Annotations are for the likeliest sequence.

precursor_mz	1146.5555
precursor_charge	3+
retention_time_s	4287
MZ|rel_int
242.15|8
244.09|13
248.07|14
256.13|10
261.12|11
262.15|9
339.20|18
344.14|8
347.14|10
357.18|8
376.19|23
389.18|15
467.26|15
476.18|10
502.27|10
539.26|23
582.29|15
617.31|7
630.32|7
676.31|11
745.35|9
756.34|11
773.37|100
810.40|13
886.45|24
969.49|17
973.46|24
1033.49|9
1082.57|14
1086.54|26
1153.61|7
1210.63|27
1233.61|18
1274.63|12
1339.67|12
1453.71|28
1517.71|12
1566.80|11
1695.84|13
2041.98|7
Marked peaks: [(262.15, "y2"), (376.19, "y3"), (539.26, "y4"), (676.31, "y5"), (773.37, "y6"), (886.45, "y7"), (1033.49, "y8"), (1274.63, "y11"), (1517.71, "y13"), (261.12, "b2"), (389.18, "b3"), (502.27, "b4"), (630.32, "b5"), (745.35, "b6"), (973.46, "b8"), (1086.54, "b9"), (1233.61, "b10"), (756.34, "y6-NH3"), (969.49, "y8-CH4SO"), (1082.57, "y9-CH4SO"), (1153.61, "y10-CH4SO"), (1210.63, "y11-CH4SO"), (1339.67, "y12-CH4SO"), (1453.71, "y13-CH4SO"), (1566.80, "y14-CH4SO"), (1695.84, "y15-CH4SO"), (2041.98, "y18-CH4SO"), (242.15, "int(QL)"), (244.09, "int(QD)"), (248.07, "int(SC[Carbamidomethyl])"), (339.20, "int(PQL)"), (344.14, "int(DLD)"), (347.14, "int(VSC[Carbamidomethyl])"), (357.18, "int(LQD)"), (467.26, "int(PQLQ)"), (476.18, "int(SC[Carbamidomethyl]VE)"), (582.29, "int(PQLQD)")]
Top candidate: YPQLQDLDLFVSC[Carbamidomethyl]VEINEGALM[Oxidation]LPHYNSR - secure, 98%
Modifications: carbamidomethylation on C13 and oxidation on M22 | Molecular formula: C152H233N39O48S2 | Theoretical neutral mass: 3436.6432 Da | Precursor error: +0.4 ppm | Intensity explained: 95% | Backbone bonds with an ion: 17 of 28 | Precursor neutral mass: 3436.645 Da | Order not fixed by the main ion series: Y1-P2, L7-D8, V11-I16, N17-E18, G19-L21, S28-R29

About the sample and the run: The enzyme used for digestion was trypsin. Fragmentation used: HCD.